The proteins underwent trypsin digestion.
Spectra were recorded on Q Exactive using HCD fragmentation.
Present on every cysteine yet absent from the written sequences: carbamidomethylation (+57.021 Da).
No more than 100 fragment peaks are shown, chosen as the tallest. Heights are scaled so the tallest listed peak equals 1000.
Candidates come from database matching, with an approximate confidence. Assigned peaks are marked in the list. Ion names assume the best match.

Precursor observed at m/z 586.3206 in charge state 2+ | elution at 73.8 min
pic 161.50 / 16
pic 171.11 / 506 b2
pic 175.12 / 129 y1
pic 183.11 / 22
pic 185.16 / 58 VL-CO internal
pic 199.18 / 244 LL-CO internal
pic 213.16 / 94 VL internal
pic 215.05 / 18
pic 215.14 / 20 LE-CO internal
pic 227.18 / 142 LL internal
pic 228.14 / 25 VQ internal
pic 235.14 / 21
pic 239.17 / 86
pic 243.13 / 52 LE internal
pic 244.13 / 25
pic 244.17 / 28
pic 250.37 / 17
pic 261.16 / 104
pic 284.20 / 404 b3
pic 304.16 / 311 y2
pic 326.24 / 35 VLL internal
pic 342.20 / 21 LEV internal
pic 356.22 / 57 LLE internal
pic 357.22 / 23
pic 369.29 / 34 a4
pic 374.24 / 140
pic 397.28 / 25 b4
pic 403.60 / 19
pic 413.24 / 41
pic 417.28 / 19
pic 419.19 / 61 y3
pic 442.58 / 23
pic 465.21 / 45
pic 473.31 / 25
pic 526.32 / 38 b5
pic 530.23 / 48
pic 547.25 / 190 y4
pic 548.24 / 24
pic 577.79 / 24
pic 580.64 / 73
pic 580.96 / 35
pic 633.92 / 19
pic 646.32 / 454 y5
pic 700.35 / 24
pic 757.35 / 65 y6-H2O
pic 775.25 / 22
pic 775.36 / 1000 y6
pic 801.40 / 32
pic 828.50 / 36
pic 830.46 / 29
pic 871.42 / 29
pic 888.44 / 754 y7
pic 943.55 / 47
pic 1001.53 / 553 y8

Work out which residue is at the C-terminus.
Arginine (R)

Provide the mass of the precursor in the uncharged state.
It is 1170.627 Da, since (m/z − 1.00728) × 2 gives that value.

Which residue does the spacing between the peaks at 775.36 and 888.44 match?
The separation is 113.08, consistent with leucine or isoleucine (L/I) at residue mass 113.08.

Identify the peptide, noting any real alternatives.
AVLLEVQDER, probability 99%